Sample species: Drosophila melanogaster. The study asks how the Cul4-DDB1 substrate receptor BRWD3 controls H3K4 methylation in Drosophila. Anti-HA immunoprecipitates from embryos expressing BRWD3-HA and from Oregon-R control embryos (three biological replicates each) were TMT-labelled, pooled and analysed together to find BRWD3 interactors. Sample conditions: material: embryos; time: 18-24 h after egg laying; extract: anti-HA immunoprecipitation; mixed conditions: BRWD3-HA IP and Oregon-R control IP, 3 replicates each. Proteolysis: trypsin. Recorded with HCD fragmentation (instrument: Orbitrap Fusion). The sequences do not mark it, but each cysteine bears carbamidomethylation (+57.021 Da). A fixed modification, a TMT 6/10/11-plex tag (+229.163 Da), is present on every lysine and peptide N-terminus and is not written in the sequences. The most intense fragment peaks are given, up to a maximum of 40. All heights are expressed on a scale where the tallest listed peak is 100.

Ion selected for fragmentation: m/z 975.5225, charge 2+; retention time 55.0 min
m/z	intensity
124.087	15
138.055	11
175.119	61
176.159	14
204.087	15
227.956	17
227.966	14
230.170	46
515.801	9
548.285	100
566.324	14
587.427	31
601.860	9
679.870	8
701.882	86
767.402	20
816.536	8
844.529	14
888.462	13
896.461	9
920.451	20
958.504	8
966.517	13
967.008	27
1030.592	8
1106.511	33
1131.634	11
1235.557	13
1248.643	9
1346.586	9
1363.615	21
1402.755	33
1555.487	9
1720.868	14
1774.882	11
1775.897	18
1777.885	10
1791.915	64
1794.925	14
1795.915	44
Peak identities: 175.119 y1, 230.170 cleaved tag, 548.285 y4, 566.324 b6^2+, 587.427 b1, 701.882 b9^2+, 767.402 b10^2+, 816.536 a3, 844.529 b3, 888.462 b12^2+, 920.451 y8, 966.517 p-18^2+, 967.008 p-17^2+, 1030.592 b5, 1106.511 y10, 1131.634 b6, 1235.557 y11, 1346.586 y12-17, 1363.615 y12, 1402.755 b9
Hits:
- KQEGETVGDMLER - 99%
Modifications: only the fixed ones; Theoretical neutral mass: 1949.0294 Da; Mass error: +0.6 ppm; Share of listed intensity explained: 64%; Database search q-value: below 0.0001; Protein match: non-specific serine/threonine protein kinase (sti, M9PI41); Residues: 841-853; Observed mass: 1949.030 Da; Order taken from the database: G4-E5, V7-D9, L11-E12